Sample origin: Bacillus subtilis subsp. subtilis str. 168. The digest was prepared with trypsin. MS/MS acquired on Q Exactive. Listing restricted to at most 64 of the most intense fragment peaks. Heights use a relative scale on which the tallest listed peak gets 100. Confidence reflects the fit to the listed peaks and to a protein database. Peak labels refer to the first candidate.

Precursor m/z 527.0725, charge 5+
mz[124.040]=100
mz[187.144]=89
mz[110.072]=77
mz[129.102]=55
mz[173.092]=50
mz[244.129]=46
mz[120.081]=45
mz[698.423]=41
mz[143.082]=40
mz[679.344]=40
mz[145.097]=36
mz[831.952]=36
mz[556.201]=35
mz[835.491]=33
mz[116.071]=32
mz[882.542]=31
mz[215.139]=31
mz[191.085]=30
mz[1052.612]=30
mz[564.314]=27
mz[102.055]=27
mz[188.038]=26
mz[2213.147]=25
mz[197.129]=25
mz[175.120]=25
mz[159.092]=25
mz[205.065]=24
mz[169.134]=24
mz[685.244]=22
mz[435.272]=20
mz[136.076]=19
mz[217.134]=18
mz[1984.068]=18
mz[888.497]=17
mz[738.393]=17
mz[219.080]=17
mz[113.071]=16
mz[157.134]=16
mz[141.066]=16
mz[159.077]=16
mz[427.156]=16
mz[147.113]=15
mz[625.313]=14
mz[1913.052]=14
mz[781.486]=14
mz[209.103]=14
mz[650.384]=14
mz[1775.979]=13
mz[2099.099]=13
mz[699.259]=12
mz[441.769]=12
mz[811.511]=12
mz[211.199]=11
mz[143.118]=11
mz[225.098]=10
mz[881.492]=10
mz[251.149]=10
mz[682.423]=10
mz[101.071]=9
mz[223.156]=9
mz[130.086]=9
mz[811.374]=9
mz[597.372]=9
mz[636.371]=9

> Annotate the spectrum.
Q immonium at 101.071; E immonium at 102.055; H immonium at 110.072; F immonium at 120.081; b2-CH4SO at 141.066; y1 at 175.120; b2 at 205.065; y3 at 435.272; y4 at 564.314; y5 at 679.344; y18+++ at 738.393; y13++ at 831.952; y14++ at 888.497; y14 at 1775.979; y15 at 1913.052; y16 at 1984.068; y17 at 2099.099; y18 at 2213.147

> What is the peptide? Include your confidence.
GM[Oxidation]TLNDAHIFVRPDQIKDEFIR, probability 0.99

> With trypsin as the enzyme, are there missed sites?
1, after K17.